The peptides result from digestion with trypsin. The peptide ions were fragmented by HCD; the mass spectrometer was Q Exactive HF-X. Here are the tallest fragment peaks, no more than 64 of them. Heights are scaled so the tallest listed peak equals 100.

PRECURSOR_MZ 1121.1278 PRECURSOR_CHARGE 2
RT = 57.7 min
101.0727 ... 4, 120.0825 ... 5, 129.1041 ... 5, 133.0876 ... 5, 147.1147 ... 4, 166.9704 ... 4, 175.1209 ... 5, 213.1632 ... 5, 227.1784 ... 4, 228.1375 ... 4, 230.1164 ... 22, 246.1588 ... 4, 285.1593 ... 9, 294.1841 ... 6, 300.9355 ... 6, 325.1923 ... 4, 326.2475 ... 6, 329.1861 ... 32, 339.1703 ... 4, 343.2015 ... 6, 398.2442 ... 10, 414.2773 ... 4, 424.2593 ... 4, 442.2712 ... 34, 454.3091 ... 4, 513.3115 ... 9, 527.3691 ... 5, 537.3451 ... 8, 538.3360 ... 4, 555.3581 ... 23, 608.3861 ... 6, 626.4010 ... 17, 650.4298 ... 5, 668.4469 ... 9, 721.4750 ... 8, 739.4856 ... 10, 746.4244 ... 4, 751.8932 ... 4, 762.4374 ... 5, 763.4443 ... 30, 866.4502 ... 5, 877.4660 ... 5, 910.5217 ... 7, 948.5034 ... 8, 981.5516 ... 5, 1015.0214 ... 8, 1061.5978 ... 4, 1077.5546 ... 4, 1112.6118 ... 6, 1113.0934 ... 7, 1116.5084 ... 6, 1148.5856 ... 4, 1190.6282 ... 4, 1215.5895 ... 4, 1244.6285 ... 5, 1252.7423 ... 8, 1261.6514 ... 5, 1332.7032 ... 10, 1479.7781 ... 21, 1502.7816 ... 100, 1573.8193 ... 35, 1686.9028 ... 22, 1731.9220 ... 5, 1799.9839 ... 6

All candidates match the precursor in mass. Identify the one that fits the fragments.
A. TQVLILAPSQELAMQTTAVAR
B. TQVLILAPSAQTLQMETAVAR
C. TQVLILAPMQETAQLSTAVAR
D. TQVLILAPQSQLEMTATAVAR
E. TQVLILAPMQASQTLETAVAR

A, TQVLILAPSQELAMQTTAVAR. Matches (b and y ions) = 18 for A, 13 for B, 13 for C, 14 for D and 13 for E.

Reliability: 99%
Fragment matches: 1502.78 is y14, 1573.82 is y15, 442.27 is b4, 329.19 is b3, 555.36 is b5, 1686.90 is y16, 230.12 is b2, 739.49 is b7, 668.45 is b6, 721.48 is b7-H2O, 537.35 is b5-H2O, 948.50 is y9, 343.20 is int(TAVA), 326.25 is int(VLI), 1112.61 is precursor-NH3++, 1799.98 is y17, 877.47 is y8, 650.43 is b6-H2O, 175.12 is y1, 213.16 is int(VL), 1190.63 is y11, 746.42 is y7, 227.18 is int(LI), 424.26 is b4-H2O, 1061.60 is y10, 246.16 is y2, 101.07 is imm Q, 414.28 is a4, 454.31 is int(QVLI), 228.14 is int(QV), 751.89 is y14++
Likely also present: GVQLINHGEEALAFPGTTLFK/2 at m/z 1121.61, with 147.11 is y1, 285.16 is b3, 294.18 is y2, 398.24 is b4, 762.44 is b7, 763.44 is y7, 981.55 is y9, 1148.59 is b11, 1332.70 is b13, 1479.78 is b14